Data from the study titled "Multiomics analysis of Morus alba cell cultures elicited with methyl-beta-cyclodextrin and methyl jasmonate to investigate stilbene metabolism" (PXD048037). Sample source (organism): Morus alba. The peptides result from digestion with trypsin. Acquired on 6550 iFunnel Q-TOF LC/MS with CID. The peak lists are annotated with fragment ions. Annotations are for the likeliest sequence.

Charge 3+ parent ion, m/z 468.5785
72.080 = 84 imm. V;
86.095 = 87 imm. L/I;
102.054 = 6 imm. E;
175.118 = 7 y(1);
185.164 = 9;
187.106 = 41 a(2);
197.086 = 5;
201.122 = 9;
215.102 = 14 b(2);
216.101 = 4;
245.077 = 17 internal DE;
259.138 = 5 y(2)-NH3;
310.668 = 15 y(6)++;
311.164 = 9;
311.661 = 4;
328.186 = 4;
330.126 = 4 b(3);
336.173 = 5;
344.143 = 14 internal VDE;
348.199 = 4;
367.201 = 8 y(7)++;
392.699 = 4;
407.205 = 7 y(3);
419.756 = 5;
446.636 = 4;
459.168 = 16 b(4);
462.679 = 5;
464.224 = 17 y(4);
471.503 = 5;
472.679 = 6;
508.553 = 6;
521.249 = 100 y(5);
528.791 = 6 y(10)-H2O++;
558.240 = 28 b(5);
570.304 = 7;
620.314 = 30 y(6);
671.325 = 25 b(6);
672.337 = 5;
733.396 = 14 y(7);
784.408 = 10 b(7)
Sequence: DVDEVLLVGGMTR, probability 0.99
Chemical formula: C59H102N16O21S
Calculated mass: 1402.7126 Da
Precursor error: +0.8 ppm
Matched intensity: 85%
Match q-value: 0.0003
Protein match: Heat shock 70 kDa protein, mitochondrial (L484_014800, W9SKK5)
Position in protein: 371-383
Measured neutral mass: 1402.714 Da